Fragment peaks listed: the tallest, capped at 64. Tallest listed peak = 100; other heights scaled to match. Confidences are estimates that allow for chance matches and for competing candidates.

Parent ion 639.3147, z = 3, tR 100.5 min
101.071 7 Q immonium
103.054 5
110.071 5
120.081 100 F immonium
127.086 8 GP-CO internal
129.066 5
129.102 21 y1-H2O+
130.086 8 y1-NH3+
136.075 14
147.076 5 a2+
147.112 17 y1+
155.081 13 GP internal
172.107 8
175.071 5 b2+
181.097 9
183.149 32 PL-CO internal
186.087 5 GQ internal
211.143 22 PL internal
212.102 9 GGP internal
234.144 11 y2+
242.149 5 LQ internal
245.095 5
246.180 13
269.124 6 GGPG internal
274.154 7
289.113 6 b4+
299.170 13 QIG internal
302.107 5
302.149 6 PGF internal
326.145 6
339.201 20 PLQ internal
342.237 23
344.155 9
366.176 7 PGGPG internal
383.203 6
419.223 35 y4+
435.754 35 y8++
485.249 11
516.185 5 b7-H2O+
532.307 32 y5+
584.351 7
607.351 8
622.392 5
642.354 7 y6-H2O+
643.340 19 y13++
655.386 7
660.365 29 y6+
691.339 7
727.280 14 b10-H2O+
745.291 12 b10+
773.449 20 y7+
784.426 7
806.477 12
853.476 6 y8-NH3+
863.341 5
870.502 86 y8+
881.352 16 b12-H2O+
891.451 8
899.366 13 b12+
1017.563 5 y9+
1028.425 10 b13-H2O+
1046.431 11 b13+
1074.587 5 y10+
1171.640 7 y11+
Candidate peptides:
#1 SSGGMGGPGGPGFPLQIGQSK	99%
Chemical formula: C82H130N24O27S
Calculated mass: 1914.9258 Da
Matched intensity: 78%
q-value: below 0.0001
Measured neutral mass: 1914.922 Da

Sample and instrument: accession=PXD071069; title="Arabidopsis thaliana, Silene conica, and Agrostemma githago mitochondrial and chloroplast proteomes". Percoll-gradient chloroplasts from rosette leaves; lysis with PreOmics iST buffer, S-trap trypsin digestion; nanoLC (EASY-nLC 1200, Aurora 25 cm C18, 160 min gradient) on Q Exactive HF, positive ESI, data-dependent top-12 MS/MS; label-free quantification. Conditions of this sample: organism: Arabidopsis thaliana; strain: Col-0; material: purified chloroplasts from rosette leaves; time: about 9 weeks after sowing; medium: potting mix, short day (10 h light); extract: PreOmics iST lysis, S-trap tryptic digest. For digestion, trypsin was used. The instrument was Q Exactive HF, and the fragmentation method was HCD.